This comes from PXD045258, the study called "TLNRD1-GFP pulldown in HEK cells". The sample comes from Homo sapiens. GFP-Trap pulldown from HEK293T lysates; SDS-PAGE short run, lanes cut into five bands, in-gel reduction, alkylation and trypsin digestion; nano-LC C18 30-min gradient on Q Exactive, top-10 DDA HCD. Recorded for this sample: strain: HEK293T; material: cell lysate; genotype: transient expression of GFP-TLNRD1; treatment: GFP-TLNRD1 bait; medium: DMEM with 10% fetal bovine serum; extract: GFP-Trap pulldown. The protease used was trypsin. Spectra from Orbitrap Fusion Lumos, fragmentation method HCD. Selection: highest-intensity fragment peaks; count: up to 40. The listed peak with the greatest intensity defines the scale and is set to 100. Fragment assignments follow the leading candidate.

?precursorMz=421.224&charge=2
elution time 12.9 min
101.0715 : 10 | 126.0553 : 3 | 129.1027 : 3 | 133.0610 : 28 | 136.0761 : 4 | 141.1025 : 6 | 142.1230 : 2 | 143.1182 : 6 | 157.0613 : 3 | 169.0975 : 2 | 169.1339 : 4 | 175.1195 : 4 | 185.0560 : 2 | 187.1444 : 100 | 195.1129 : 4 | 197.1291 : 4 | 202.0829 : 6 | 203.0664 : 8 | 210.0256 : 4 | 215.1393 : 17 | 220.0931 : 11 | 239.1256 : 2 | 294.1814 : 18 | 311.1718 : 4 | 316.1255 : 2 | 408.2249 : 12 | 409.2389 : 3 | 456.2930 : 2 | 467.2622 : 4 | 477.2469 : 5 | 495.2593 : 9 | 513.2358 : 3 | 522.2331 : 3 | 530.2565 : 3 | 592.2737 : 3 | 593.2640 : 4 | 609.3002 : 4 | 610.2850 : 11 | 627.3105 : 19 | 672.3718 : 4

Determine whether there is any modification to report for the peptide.
No reportable modification.

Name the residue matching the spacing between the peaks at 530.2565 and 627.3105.
The separation is 97.0540, consistent with proline (P) at residue mass 97.0528.

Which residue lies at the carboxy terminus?
Asparagine, symbol N.

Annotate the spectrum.
187.1444 a_2, 133.0610 y_1, 627.3105 y_6, 294.1814 b_3-H2O, 215.1393 b_2, 408.2249 internal PPVN, 220.0931 y_2, 610.2850 y_6-NH3, 495.2593 internal PPVNS, 203.0664 y_2-NH3, 202.0829 y_2-H2O, 197.1291 b_2-H2O, 195.1129 internal PP, 609.3002 y_6-H2O, 311.1718 internal PVN, 530.2565 y_5, 513.2358 y_5-NH3, 316.1255 y_3-H2O

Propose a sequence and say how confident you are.
TLPPVNSN - 0.99

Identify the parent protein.
Talin rod domain-containing protein 1 (TLNRD1, Q9H1K6), residues 352 to 359.

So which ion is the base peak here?
What appears at m/z 187.1444 is a_2, namely the first 2 residues (TL), charge 1+, minus CO.

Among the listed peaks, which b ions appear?
b2.

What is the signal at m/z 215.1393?
The peak at m/z 215.1393 is assigned to b_2, which represents the first 2 residues (TL), charge 1+.